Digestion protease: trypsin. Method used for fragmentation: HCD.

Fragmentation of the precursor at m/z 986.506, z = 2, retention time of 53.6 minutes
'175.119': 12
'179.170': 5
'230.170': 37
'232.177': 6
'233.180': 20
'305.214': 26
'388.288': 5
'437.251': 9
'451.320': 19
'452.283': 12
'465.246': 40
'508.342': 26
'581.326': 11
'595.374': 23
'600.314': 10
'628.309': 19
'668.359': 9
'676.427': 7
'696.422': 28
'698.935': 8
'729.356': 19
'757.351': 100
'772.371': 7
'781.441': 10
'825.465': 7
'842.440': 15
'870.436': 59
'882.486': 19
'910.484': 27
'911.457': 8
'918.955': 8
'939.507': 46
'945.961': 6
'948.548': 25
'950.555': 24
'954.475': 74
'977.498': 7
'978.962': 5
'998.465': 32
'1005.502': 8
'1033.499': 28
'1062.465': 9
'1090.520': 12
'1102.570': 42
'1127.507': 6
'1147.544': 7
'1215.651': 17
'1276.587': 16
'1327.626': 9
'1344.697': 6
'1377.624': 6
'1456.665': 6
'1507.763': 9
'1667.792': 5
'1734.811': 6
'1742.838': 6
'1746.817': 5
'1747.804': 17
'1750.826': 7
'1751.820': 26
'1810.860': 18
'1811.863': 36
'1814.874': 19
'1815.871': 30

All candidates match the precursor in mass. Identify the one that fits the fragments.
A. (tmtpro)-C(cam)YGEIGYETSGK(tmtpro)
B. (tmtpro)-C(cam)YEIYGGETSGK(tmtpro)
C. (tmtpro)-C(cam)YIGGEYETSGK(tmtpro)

(B)

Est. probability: 0.99
Annotation:
451.320: y1
508.342: y2
595.374: y3
696.422: y4
825.465: y5
882.486: y6
939.507: y7
1102.570: y8
1215.651: y9
1344.697: y10
1507.763: y11
465.246: b1
628.309: b2
757.351: b3
870.436: b4
1033.499: b5
1090.520: b6
1147.544: b7
1276.587: b8
1377.624: b9
437.251: a1
600.314: a2
729.356: a3
842.440: a4
1005.502: a5
977.498: parent-H2O 2+
305.214: tag ion